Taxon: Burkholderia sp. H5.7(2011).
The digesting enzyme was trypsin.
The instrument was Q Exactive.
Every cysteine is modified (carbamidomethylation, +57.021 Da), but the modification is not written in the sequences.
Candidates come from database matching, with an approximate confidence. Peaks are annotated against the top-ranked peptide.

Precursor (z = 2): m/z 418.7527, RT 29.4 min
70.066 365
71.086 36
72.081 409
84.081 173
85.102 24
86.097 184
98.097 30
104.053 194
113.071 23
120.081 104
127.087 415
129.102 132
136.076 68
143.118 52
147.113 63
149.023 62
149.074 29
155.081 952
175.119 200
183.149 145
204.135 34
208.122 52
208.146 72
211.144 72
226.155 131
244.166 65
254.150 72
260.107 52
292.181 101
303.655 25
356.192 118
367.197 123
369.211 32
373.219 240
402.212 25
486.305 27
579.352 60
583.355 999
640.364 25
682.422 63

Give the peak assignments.
- Imm-P, 70.066
- Imm-V, 72.081
- Imm-L/I, 86.097
- a_2, 127.087
- b_2, 155.081
- y_1, 175.119
- internal PL-CO, 183.149
- internal PL, 211.144
- a_3, 226.155
- b_3, 254.150
- y_5(2+), 292.181
- y_3-NH3, 356.192
- y_3, 373.219
- y_4, 486.305
- y_5, 583.355
- y_6, 682.422

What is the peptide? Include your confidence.
  GPVPLPTR: 99%

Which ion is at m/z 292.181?
Peak at m/z 292.181, assigned y_5(2+): the last 5 residues (PLPTR), charge 2+.

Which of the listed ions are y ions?
y1, y3, y4, y5 and y6.